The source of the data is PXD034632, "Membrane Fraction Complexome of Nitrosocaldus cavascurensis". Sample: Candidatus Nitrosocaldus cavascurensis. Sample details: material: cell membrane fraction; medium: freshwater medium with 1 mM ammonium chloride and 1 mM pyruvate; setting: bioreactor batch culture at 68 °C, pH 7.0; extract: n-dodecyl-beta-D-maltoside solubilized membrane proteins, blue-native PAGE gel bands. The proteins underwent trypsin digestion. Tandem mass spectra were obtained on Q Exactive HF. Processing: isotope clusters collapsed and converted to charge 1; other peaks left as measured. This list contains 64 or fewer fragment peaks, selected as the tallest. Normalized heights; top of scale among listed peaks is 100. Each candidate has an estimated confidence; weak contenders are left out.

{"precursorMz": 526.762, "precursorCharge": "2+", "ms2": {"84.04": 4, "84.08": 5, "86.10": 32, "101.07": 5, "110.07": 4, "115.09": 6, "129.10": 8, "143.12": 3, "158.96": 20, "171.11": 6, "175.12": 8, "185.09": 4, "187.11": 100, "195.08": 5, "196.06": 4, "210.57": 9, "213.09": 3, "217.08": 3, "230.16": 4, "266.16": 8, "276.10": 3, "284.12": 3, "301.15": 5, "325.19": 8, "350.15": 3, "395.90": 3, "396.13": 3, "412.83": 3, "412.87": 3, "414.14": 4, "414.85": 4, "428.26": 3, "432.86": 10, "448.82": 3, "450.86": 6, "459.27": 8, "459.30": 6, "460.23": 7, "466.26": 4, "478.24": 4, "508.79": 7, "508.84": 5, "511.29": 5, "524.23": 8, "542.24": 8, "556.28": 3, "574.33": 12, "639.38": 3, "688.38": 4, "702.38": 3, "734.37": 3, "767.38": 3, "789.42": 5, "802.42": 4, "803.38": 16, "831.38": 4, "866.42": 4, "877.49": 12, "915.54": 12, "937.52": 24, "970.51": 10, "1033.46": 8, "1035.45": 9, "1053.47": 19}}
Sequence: EM(+15.99)HKPINPA
Match confidence: 90%
Mods: oxidation on M2 | Protein match: YNCE-like beta-propeller domain-containing protein (NCAV_0415, A0A2K5APS5) | Protein positions: 491-499 | Species: Candidatus Nitrosocaldus | Observed mass: 1051.509 Da | Peptide ends: one end was not made by the enzyme | Order taken from the database: E1-H3, P5-I6, P8-A9
Fragment annotation:
  187.11 y2
  86.10 immonium L/I
  524.23 b4-H2O
  325.19 internal PIN
  542.24 b4
  84.08 immonium K-NH3
  301.15 y3
  511.29 y5
  478.24 b4-CH4SO
  110.07 immonium H
  802.42 b7-CH4SO
  866.42 b7
  414.14 b3
  84.04 immonium E-H2O
  350.15 b3-CH4SO
  639.38 y6
  213.09 b2-CH4SO
  396.13 b3-H2O
  734.37 b6-H2O
  284.12 y3-NH3